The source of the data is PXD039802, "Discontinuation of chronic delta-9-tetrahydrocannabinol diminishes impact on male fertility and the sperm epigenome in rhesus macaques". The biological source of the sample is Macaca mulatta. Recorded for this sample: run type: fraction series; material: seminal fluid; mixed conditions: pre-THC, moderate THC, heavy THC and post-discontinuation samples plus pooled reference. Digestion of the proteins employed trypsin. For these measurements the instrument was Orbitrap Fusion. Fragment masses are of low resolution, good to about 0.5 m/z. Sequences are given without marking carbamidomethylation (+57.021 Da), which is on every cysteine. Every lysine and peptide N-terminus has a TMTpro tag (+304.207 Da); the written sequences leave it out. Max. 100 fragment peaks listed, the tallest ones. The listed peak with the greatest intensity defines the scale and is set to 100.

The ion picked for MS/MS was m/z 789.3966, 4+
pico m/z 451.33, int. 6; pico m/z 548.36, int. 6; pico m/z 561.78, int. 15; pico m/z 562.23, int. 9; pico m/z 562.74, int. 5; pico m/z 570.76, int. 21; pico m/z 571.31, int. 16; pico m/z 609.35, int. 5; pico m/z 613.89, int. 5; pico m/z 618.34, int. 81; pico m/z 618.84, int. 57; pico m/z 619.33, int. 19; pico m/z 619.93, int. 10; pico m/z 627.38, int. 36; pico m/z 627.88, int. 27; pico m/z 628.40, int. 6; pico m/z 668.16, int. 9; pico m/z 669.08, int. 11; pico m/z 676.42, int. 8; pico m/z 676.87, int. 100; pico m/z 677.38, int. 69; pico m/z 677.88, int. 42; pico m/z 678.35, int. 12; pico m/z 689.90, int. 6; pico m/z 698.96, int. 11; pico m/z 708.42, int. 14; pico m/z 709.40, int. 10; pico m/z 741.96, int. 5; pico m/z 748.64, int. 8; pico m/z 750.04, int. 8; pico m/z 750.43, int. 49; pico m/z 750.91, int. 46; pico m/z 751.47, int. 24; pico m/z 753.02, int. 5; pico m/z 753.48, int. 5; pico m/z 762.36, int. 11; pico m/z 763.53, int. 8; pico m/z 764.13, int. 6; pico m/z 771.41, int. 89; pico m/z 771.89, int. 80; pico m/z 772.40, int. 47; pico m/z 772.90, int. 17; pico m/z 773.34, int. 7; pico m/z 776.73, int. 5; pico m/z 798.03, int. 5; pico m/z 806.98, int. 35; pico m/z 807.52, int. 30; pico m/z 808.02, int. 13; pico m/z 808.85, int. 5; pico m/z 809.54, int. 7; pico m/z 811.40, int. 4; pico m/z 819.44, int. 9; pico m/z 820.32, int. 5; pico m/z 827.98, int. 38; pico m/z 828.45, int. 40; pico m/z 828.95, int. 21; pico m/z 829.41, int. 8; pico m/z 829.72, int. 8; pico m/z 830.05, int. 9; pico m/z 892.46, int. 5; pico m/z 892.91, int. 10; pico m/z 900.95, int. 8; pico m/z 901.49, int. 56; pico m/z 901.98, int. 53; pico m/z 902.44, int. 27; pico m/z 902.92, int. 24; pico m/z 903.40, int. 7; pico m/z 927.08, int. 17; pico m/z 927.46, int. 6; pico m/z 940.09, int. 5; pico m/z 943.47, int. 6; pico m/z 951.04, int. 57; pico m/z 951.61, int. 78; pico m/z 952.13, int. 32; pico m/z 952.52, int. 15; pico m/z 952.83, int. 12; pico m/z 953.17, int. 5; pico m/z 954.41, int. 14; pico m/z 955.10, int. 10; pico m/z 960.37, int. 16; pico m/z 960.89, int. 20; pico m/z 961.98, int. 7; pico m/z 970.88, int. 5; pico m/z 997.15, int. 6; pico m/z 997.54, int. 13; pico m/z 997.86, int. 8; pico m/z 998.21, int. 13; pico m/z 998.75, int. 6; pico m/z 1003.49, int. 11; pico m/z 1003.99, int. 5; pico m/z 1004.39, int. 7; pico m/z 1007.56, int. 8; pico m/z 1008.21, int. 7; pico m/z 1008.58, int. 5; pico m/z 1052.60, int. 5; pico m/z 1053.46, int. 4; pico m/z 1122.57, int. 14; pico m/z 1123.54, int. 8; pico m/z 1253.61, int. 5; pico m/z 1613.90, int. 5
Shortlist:
1. AQGFTEDSIVFLPQTDKCMTEQ isolated at M+1 (80%)
Observed mass: 3153.557 Da (M+1 peak)
Ions assigned:
  771.41 y10++
  951.04 y13++
  901.49 y12++
  750.43 b11++
  827.98 y11++
  806.98 b12++
  708.42 b4
  1122.57 b8-H2O
  668.16 y5
  1007.56 y14++
  809.54 b5
  1253.61 b9
  798.03 b12-H2O++